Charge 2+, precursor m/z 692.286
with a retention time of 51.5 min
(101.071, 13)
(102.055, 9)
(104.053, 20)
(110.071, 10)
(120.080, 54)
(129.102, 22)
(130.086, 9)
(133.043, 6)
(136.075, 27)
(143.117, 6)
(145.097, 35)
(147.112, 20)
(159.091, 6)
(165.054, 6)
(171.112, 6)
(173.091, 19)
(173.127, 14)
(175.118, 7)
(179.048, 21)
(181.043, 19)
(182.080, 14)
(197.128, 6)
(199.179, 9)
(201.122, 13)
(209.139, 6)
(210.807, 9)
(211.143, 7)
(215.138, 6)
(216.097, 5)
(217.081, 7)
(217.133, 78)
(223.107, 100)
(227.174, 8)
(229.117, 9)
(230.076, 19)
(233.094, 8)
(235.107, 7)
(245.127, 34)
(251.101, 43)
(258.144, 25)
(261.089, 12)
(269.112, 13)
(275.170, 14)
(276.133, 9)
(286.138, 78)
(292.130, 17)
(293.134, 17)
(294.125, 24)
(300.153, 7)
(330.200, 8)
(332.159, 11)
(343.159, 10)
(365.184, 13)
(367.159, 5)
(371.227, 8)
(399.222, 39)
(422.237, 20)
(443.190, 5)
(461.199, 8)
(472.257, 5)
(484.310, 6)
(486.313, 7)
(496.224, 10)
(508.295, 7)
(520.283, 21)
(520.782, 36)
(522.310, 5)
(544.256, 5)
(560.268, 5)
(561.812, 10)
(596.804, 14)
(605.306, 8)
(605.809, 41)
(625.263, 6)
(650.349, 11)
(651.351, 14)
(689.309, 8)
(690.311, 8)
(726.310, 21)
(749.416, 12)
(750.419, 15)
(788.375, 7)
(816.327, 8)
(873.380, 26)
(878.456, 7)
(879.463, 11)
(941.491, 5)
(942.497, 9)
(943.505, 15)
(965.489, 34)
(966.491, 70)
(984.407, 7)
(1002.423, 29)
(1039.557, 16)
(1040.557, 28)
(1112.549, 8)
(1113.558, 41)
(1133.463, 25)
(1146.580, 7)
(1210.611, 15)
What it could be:
1. SYMEFTEMSMK (confident)
Molecular formula: C59H90N12O20S3; Explained intensity: 26%; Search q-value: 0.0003; Protein: Amine oxidase (LOC116296883, A0A6P8HWT9); Location: 265-275; Neutral mass: 1382.557 Da; Residues whose order the peaks leave open: S1-Y2, S9-M10
Identified fragments: 147.112 is y1; 365.184 is y3; 496.224 is y4; 625.263 is y5; 726.310 is y6; 873.380 is y7; 1002.423 is y8; 1133.463 is y9; 251.101 is b2; 129.102 is y1-H2O; 130.086 is y1-NH3; 984.407 is y8-H2O; 233.094 is b2-H2O; 223.107 is a2; 102.055 is E immonium; 104.053 is M immonium; 120.080 is F immonium; 136.075 is Y immonium
Probable co-eluting peptide: TAPFSEVEVFQK (2+, m/z 691.35): 173.091 is b2; 275.170 is y2; 422.237 is y3; 650.349 is y5; 749.416 is y6; 878.456 is y7; 965.489 is y8

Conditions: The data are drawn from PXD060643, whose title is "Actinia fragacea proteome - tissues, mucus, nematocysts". Species sampled: Actinia fragacea. Sample details: extract: SDT buffer protein extract, trypsin digest. Enzyme: trypsin. Acquisition was done on Q Exactive HF.